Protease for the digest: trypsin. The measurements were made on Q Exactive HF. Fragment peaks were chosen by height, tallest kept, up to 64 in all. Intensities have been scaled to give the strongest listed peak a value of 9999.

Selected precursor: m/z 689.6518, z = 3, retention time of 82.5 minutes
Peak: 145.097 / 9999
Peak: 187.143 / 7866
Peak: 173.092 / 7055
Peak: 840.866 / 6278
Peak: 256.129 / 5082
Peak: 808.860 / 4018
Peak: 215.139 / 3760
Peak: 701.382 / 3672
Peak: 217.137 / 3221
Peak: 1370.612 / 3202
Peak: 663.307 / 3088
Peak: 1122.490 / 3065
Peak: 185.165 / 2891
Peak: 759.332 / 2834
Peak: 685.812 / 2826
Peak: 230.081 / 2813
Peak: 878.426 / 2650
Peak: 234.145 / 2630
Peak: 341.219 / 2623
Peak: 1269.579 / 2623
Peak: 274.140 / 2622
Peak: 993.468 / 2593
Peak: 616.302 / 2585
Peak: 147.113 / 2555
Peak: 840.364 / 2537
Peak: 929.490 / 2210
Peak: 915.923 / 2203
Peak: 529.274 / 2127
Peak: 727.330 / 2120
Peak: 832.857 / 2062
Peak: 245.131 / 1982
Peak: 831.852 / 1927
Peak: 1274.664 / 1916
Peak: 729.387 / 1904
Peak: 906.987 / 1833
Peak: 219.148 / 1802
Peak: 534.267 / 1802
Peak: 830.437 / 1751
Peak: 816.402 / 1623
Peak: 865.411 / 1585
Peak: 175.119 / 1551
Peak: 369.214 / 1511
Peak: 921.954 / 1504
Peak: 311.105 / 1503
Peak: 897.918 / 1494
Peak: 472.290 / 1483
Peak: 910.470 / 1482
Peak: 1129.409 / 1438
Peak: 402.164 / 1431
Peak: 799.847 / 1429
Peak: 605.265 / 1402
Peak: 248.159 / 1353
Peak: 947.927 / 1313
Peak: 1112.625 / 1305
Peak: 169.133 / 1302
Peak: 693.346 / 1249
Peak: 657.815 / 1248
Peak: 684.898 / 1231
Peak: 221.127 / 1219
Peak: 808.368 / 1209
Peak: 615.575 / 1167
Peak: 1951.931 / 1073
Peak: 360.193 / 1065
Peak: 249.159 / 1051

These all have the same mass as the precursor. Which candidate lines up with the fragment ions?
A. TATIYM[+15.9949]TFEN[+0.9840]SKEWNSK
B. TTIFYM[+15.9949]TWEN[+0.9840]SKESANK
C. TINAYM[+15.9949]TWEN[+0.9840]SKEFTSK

(A)

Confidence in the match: near certain
Annotated peaks: 145.097 = a2, 147.113 = y1, 173.092 = b2, 187.143 = int. TI-28, 215.139 = int. TI, 234.145 = y2, 256.129 = b3-18, 274.140 = b3, 311.105 = int. YM[+15.9949], 369.214 = b4-18, 534.267 = y4, 663.307 = y5, 685.812 = y11^2+, 727.330 = y12-64^2+, 759.332 = y12^2+, 808.860 = y13-64^2+, 831.852 = y13-18^2+, 840.866 = y13^2+, 878.426 = y7, 947.927 = y15^2+, 993.468 = y8, 1122.490 = y9, 1269.579 = y10, 1370.612 = y11